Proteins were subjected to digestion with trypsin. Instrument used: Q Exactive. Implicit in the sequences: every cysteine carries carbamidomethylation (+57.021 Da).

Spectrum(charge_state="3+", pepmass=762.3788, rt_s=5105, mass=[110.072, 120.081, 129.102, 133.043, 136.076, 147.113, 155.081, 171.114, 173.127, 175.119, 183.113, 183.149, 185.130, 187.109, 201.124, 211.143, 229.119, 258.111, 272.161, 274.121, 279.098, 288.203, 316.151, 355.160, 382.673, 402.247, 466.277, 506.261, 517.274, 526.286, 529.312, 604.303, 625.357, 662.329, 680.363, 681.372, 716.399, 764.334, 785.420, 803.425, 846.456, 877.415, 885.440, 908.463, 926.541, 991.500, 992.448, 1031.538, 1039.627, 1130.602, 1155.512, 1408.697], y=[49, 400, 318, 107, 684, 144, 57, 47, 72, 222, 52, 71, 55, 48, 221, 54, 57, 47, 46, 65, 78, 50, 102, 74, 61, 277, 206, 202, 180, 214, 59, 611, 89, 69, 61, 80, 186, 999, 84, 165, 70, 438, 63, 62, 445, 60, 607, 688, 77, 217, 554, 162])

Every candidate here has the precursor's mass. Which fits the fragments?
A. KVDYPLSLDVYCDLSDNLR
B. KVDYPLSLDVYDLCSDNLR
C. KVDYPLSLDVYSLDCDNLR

Choice B, KVDYPLSLDVYDLCSDNLR. Matching b and y ions: 12 for A, 16 for B and 11 for C.

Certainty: 99%
Annotated peaks: y1+ (175.119), y2+ (288.203), y3+ (402.247), y4+ (517.274), y5+ (604.303), y6+ (764.334), y6++ (382.673), y7+ (877.415), y8+ (992.448), y9+ (1155.512), b4+ (506.261), b6+ (716.399), b7+ (803.425), b9+ (1031.538), b10+ (1130.602), b12+ (1408.697), b2-NH3+ (211.143), b7-H2O+ (785.420), internal LS-CO (173.127), internal LS-H2O (183.113), internal LS (201.124), internal LD (229.119), internal LC (274.121), internal DY (279.098), internal SLD (316.151), internal PLSLD (526.286), internal PLSLDV (625.357), immonium C(cam) (133.043), immonium Y (136.076)